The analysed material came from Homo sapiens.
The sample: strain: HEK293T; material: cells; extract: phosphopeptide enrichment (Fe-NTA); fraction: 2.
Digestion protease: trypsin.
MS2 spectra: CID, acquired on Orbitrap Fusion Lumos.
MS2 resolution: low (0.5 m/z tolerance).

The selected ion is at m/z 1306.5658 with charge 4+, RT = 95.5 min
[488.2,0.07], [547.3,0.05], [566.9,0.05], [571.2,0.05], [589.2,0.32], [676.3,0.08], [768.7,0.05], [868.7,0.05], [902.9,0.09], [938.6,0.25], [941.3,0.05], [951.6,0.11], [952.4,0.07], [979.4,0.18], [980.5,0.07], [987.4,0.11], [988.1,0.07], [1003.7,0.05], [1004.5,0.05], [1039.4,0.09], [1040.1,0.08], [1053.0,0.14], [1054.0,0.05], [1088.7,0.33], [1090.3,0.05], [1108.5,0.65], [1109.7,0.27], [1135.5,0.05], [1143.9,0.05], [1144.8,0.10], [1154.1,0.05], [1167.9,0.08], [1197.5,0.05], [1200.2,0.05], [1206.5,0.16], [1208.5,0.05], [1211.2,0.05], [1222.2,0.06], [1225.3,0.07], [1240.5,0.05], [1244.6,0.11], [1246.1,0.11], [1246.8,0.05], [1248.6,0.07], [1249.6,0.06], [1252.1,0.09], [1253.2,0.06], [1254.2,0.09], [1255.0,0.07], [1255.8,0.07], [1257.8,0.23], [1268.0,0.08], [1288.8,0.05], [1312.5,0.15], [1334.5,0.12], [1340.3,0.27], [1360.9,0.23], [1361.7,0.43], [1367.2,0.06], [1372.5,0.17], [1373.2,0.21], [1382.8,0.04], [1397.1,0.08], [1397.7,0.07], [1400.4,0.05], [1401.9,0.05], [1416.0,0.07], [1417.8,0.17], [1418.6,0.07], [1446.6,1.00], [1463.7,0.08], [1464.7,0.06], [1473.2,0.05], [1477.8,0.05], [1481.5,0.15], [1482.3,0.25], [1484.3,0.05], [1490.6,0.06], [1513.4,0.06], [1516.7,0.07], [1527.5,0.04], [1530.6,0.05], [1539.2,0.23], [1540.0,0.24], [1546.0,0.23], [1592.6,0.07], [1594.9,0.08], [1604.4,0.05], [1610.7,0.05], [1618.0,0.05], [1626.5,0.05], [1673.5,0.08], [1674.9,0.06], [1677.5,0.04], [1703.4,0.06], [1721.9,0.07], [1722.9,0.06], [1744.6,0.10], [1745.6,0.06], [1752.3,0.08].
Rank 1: (+229.16)-EETPPPVEPEEEEDT(+79.97)EDAGLDDWEAMAS(+79.97)DEETEK(+229.16)VEGNK(+229.16), highly likely, 85% or (+229.16)-EETPPPVEPEEEEDT(+79.97)EDAGLDDWEAMASDEET(+79.97)EK(+229.16)VEGNK(+229.16), less likely, 15%
Positional isomers that this scan does not fully resolve.
Chemical formula: C205[13C]12H333N46[15N]3O93P2S | Calculated mass: 5222.2344 Da | Explained intensity: 50% | Cleavages seen: 21 of 38 | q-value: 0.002 | Residues whose order the peaks leave open: E1-E2, P4-V7, D14-E16, W23-E24, A27-S28, D29-V35, G37-K39
Assignments, assuming the first:
- 1446.6: y21++
- 1108.5: b8
- 1088.7: y15++
- 589.2: b3
- 1340.3: y30+++
- 938.6: y13-H3PO4++
- 1539.2: y23++
- 1360.9: y19++
- 979.4: b7
- 1417.8: y20++
- 1372.5: y31+++
- 1481.5: y22++
- 1053.0: y14++
- 1334.5: b10
- 1244.6: y7-NH3
- 987.4: y13++
- 1246.1: y17++
- 1744.6: b28++
- 1254.2: y28+++
- 902.9: y12-H3PO4++
- 1252.1: b20++
- 1039.4: y15-H3PO4++
- 676.3: y4
- 1463.7: b11
- 1397.1: y21-H3PO4++
- 980.5: b7 isotope
- 1721.9: b13
- 488.2: b2
- 1592.6: b12
- 1722.9: b13 isotope
- 1464.7: b11 isotope
- 571.2: b3-H2O
- 547.3: y3